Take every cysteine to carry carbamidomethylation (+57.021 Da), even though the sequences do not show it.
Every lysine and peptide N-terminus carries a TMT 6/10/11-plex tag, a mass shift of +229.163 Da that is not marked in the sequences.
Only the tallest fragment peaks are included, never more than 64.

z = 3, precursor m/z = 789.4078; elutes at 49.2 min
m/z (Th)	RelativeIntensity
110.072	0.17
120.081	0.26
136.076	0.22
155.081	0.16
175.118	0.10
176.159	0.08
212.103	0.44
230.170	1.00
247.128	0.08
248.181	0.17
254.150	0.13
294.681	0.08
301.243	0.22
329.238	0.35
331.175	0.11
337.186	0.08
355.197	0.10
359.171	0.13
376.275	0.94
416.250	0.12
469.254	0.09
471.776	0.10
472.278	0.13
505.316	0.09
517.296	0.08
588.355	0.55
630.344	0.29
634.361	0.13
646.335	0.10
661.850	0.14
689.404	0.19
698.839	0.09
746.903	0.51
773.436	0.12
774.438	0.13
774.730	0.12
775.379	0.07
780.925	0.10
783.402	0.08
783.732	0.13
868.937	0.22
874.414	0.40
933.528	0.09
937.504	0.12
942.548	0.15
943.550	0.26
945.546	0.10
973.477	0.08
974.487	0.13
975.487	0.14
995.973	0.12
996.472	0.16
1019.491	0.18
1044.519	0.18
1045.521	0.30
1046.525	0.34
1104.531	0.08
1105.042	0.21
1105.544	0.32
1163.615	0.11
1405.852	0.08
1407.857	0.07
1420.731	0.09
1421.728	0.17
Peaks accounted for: no ion series assigned
Match: unassigned

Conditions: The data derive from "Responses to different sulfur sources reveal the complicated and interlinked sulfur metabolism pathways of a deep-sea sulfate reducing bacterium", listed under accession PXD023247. organism=Oceanidesulfovibrio marinus. The digest was prepared with trypsin. Instrument: Q Exactive Plus; fragmentation: HCD.